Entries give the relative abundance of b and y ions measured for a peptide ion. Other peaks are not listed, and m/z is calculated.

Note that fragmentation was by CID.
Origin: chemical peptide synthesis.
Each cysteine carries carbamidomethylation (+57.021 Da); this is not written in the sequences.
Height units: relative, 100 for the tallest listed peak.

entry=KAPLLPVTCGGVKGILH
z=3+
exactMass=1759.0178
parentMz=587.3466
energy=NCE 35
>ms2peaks
191.626: 1 y3++
200.139: 4 b2+
220.137: 1 y4++
262.184: 1 b5++
269.161: 3 y2+
284.184: 1 y5++
297.192: 1 b3+
310.710: 1 b6++
333.719: 1 y6++
360.244: 1 b7++
362.229: 1 y7++
382.245: 1 y3+
390.740: 2 y8++
410.276: 2 b4+
410.768: 2 b8++
439.266: 4 y4+
470.755: 4 y9++
521.279: 100 y10++
523.360: 15 b5+
547.805: 1 b11++
567.361: 4 y5+
570.813: 3 y11++
597.339: 1 b12++
619.340: 62 y12++
661.387: 1 b13++
666.430: 2 y6+
675.882: 20 y13++
689.897: 2 b14++
719.481: 3 b7+
723.451: 2 y7+
732.424: 6 y14++
746.439: 3 b15++
780.950: 94 y15++
802.981: 35 b16++
816.469: 40 y16++
820.529: 2 b8+
940.503: 3 y9+
980.560: 1 b9+
1037.581: 1 b10+
1041.551: 3 y10+
1094.603: 1 b11+
1140.619: 1 y11+
1193.671: 2 b12+
1237.672: 8 y12+
1321.766: 1 b13+
1350.756: 1 y13+
1378.787: 1 b14+
1463.840: 1 y14+

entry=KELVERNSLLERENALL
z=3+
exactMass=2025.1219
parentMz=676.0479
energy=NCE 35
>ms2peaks
245.186: 3 y2+
258.145: 2 b2+
300.174: 1 b5++
316.223: 1 y3+
358.208: 1 y6++
371.229: 1 b3+
378.224: 1 b6++
422.730: 1 y7++
430.266: 1 y4+
435.246: 1 b7++
470.297: 3 b4+
479.272: 2 y8++
535.814: 10 y9++
559.309: 1 y5+
579.330: 2 y10++
591.846: 8 b10++
599.340: 2 b5+
656.367: 3 b11++
714.402: 7 y12++
715.410: 6 y6+
734.418: 3 b12++
755.441: 1 b6+
778.923: 5 y13++
798.939: 3 b13++
828.457: 10 y14++
844.452: 7 y7+
855.960: 12 b14++
869.484: 8 b7+
884.999: 42 y15++
891.479: 85 b15++
949.521: 100 y16++
956.516: 1 b8+
957.536: 15 y8+
1069.600: 1 b9+
1070.620: 2 y9+
1157.652: 1 y10+
1182.684: 1 b10+
1271.695: 1 y11+
1311.727: 1 b11+

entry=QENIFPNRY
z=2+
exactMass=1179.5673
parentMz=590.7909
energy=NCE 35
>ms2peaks
372.151: 4 b3+
405.219: 1 y6++
452.225: 3 y3+
462.240: 1 y7++
485.235: 12 b4+
526.762: 1 y8++
549.278: 100 y4+
632.304: 17 b5+
696.346: 86 y5+
729.357: 1 b6+
809.430: 9 y6+
843.400: 1 b7+
923.473: 22 y7+
999.501: 1 b8+
1052.516: 1 y8+